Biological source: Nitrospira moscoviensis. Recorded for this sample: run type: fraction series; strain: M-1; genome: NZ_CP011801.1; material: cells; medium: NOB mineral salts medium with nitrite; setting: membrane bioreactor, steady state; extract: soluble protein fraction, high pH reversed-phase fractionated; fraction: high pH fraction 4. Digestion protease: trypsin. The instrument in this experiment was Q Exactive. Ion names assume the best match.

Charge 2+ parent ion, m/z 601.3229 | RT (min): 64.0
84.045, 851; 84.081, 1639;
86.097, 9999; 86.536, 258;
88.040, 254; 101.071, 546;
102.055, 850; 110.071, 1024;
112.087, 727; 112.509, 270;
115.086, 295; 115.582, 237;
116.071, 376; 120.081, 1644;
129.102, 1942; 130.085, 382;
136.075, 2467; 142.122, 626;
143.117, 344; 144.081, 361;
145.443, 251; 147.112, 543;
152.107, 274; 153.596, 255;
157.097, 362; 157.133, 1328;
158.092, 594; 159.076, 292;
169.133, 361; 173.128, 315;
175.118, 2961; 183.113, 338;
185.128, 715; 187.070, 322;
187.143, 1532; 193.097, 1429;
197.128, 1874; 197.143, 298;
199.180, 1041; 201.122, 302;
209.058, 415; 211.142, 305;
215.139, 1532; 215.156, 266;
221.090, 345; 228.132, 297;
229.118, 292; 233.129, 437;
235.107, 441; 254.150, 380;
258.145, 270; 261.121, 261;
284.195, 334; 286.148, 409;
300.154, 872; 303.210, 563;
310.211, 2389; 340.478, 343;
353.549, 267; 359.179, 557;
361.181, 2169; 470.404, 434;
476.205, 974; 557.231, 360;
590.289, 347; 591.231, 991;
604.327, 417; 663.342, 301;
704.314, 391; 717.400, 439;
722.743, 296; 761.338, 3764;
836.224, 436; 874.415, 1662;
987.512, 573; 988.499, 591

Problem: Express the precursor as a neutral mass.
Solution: First m/z − 1.00728, then × 2: 1200.631 Da.

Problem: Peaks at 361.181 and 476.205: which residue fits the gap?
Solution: Delta = 115.024; match: aspartate (D) (residue mass 115.027).

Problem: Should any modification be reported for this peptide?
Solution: Nope.

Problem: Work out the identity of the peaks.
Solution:
ion	m/z
immonium E-H2O	84.045
immonium L/I	86.097
immonium D	88.040
immonium E	102.055
immonium R-NH3	112.087
y1-NH3	158.092
GE-CO internal	159.076
y1	175.118
GE internal	187.070
a2	187.143
b2-H2O	197.128
ID-CO internal	201.122
b2	215.139
ID internal	229.118
LLG internal	284.195
y2-H2O	286.148
b3-H2O	310.211
y3	361.181
y4	476.205
y5	591.231
y6	704.314
y7	761.338
y8	874.415
y9	987.512

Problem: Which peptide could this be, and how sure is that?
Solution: LTLLGIDDGER
Match confidence: almost certain, 99%
Other contenders: none

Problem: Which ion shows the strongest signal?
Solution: The identity of the m/z 86.097 peak is immonium L/I: the immonium ion of leucine or isoleucine.

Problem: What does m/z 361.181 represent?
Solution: The signal at m/z 361.181 is annotated y3: the last 3 residues (GER), charge 1+.